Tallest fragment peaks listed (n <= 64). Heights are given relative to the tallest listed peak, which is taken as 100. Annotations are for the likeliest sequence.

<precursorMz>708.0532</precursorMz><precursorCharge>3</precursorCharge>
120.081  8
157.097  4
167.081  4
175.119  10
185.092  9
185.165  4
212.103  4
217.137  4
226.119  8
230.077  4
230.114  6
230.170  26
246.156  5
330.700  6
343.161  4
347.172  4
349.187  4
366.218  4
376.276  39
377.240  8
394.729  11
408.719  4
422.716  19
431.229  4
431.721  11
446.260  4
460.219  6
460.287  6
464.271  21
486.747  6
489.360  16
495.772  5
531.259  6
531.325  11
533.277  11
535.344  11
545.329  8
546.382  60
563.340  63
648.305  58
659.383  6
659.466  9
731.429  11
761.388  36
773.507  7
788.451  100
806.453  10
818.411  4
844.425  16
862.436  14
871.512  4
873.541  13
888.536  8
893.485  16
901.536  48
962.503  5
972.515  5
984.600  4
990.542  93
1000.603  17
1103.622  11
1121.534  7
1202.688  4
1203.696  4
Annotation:
376.276 → y(1)+ +K(tmt)
489.360 → y(2)+ +L
546.382 → y(3)+ +G
659.466 → y(4)+ +L
773.507 → y(5)+ +N
888.536 → y(6)+ +D
533.277 → b(3)+ +(tmt)-TSD
648.305 → b(4)+ +D
761.388 → b(5)+ +L
862.436 → b(6)+ +T
1121.534 → b(8)+ +QM
871.512 → y(6)-NH3+
984.600 → y(7)-NH3+
844.425 → b(6)-H2O+
343.161 → int. LDN
230.170 → cleaved tag
Possible peptides: {"(tmt)-TSDDLTQMLDNLGLK(tmt)": "almost certain, 99%"}
Modifications: a TMT 6/10/11-plex tag on the N-terminus and a TMT 6/10/11-plex tag on K15
Chemical formula: C85[13C]8H158N20[15N]2O31S
Theoretical neutral mass: 2121.1393 Da
Explained intensity: 33%
Backbone bonds with an ion: 11 of 14
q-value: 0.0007
From protein: Histamine N-methyltransferase (HNMT, P50135)
Position in protein: 200-214
Species: Homo sapiens
Precursor neutral mass: 2121.138 Da
Stretches of unproven order: T1-D3, Q7-M8

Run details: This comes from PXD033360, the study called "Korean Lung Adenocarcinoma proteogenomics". Species sampled: Homo sapiens. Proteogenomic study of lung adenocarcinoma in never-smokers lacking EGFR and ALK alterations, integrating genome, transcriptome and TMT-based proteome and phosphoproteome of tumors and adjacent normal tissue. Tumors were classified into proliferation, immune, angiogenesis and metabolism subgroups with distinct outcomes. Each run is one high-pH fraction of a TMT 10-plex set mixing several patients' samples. Proteins were digested with trypsin. Run on Q Exactive, fragmented with HCD.